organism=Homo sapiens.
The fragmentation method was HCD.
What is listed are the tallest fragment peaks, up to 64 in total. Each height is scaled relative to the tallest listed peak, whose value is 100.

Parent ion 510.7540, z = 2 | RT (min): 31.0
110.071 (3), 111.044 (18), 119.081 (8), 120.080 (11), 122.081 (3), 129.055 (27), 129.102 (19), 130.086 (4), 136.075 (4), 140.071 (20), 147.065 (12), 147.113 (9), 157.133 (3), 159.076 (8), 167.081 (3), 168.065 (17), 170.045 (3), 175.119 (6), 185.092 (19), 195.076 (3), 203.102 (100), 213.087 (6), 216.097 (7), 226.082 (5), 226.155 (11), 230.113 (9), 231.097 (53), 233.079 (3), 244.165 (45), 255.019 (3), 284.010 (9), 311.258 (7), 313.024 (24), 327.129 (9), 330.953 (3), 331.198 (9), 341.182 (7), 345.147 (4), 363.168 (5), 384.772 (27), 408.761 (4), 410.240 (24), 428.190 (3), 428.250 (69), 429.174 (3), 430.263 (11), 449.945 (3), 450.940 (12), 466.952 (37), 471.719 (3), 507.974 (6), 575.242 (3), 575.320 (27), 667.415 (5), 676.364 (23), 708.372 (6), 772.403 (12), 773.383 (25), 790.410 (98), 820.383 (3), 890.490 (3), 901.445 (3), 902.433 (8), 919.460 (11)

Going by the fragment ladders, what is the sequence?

Precursor record: m/z 510.7540 | charge 2+ | neutral mass 1019.493 Da.

y ladder, read from the C-terminal end, beginning with water plus a proton (19.018):
y1 147.113: +128.095 = K
y2 244.165: +97.052 = P
y3 331.198: +87.033 = S
y4 428.250: +97.052 = P
y5 575.320: +147.070 = F
y6 676.364: +101.044 = T
y7 790.410: +114.046 = N
y8 919.460: +129.050 = E
Step from the last y ion to MH+: 101.04 = T

It matches TENTFPSPK, which is 1019.492 Da by calculation.

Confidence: very high
Fragment annotation:
m/z 120.08: imm. F
m/z 129.10: y1-H2O+
m/z 130.09: y1-NH3+
m/z 147.11: y1+
m/z 167.08: PS-H2O internal
m/z 185.09: PS internal
m/z 203.10: a2+
m/z 213.09: b2-H2O+
m/z 216.10: NT internal
m/z 226.16: y2-H2O+
m/z 231.10: b2+
m/z 244.17: y2+
m/z 327.13: b3-H2O+
m/z 331.20: y3+
m/z 363.17: NTF internal
m/z 410.24: y4-H2O+
m/z 428.25: y4+
m/z 575.24: b5-H2O+
m/z 575.32: y5+
m/z 676.36: y6+
m/z 772.40: y7-H2O+
m/z 773.38: y7-NH3+
m/z 790.41: y7+
m/z 901.45: y8-H2O+
m/z 902.43: y8-NH3+
m/z 919.46: y8+